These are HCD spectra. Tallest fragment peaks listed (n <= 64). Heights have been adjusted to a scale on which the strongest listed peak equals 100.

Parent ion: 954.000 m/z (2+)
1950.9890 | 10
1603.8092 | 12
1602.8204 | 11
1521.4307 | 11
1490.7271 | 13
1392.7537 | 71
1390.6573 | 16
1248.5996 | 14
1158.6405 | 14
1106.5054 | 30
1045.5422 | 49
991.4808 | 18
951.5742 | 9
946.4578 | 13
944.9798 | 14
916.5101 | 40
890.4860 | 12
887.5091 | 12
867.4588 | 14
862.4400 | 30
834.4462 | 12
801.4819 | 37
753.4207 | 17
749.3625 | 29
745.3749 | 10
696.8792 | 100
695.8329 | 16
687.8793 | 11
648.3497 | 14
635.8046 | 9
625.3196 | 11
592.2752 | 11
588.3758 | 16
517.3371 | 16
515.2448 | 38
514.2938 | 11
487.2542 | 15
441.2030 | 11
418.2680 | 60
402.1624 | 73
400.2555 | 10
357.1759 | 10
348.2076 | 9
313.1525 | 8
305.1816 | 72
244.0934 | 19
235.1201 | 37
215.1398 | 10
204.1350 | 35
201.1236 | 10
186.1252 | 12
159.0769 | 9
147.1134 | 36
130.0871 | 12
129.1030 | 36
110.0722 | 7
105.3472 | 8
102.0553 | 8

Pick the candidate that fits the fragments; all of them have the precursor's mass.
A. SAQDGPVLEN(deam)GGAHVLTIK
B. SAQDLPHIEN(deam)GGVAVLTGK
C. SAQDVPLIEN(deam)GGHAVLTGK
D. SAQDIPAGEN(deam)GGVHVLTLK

B (SAQDLPHIEN(deam)GGVAVLTGK).

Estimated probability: 99%
Interpreted peaks: 102.0553: immonium E | 110.0722: immonium H | 129.1030: y1-H2O | 130.0871: y1-NH3 | 147.1134: y1 | 159.0769: b2 | 186.1252: y2-H2O | 204.1350: y2 | 215.1398: internal-LT | 235.1201: internal-PH | 244.0934: internal-QD | 305.1816: y3 | 357.1759: internal-QDL | 400.2555: y4-H2O | 402.1624: b4 | 418.2680: y4 | 487.2542: a5 | 515.2448: b5 | 517.3371: y5 | 588.3758: y6 | 592.2752: internal-PHIEN(deam) | 648.3497: y13++ | 687.8793: y14-H2O++ | 695.8329: b14++ | 696.8792: y14++ | 745.3749: b15++ | 749.3625: b7 | 753.4207: y15++ | 801.4819: y9 | 834.4462: a8 | 862.4400: b8 | 916.5101: y10 | 944.9798: precursor-H2O++ | 991.4808: b9 | 1045.5422: y11 | 1106.5054: b10 | 1158.6405: y12 | 1390.6573: b14 | 1392.7537: y14 | 1602.8204: b16 | 1603.8092: y16-NH3